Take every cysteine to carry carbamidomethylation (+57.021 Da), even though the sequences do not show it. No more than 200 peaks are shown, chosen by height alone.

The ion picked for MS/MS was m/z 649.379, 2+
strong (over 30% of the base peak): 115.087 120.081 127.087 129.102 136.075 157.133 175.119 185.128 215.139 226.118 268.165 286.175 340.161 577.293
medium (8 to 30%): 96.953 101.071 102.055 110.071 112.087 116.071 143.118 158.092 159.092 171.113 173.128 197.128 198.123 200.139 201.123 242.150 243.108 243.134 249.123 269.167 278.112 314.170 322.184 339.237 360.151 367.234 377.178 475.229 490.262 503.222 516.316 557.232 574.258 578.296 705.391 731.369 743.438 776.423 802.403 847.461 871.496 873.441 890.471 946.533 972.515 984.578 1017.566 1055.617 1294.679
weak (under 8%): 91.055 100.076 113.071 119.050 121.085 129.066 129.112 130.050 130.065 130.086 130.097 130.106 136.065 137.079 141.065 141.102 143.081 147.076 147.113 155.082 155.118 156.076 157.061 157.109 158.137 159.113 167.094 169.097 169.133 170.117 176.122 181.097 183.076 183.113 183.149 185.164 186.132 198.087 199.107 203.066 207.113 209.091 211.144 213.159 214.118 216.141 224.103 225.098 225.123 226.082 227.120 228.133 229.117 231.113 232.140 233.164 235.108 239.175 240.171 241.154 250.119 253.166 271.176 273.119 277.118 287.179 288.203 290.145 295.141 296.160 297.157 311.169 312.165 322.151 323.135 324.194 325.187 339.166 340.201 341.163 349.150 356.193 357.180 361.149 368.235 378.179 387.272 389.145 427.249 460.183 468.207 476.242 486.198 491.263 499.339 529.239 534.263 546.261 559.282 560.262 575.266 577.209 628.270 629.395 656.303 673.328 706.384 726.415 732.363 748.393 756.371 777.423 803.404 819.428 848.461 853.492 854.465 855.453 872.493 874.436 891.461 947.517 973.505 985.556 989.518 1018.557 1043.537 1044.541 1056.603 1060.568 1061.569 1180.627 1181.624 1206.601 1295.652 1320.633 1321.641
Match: ELAIQNIEVLR - 99%
PTMs: none
Calculated mass: 1296.7402 Da
Explained intensity: 20%
Backbone bonds with an ion: 9 of 10
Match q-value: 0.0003
Precursor neutral mass: 1296.743 Da
Order not fixed by the main ion series: E1-L2
Peak annotations:
| m/z | ion |
|---|---|
| 101.071 | Imm-Q |
| 102.055 | a1+ |
| 112.087 | Imm-R-NH3 |
| 129.112 | Imm-R |
| 157.109 | y1-H2O+ |
| 158.092 | y1-NH3+ |
| 175.119 | y1+ |
| 176.122 | y1+ M+1 |
| 215.139 | a2+ |
| 216.141 | a2+ M+1 |
| 225.123 | b2-H2O+ |
| 243.134 | b2+ |
| 271.176 | y2-NH3+ |
| 286.175 | a3+ |
| 287.179 | a3+ M+1 |
| 288.203 | y2+ |
| 296.160 | b3-H2O+ |
| 314.170 | b3+ |
| 356.193 | IQN internal |
| 387.272 | y3+ |
| 427.249 | b4+ |
| 516.316 | y4+ |
| 629.395 | y5+ |
| 726.415 | y6-NH3+ |
| 743.438 | y6+ |
| 853.492 | y7-H2O+ |
| 854.465 | y7-NH3+ |
| 871.496 | y7+ |
| 872.493 | y7+ M+1 |
| 984.578 | y8+ |
| 1055.617 | y9+ |

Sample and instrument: Digested with trypsin. Acquired with HCD fragmentation.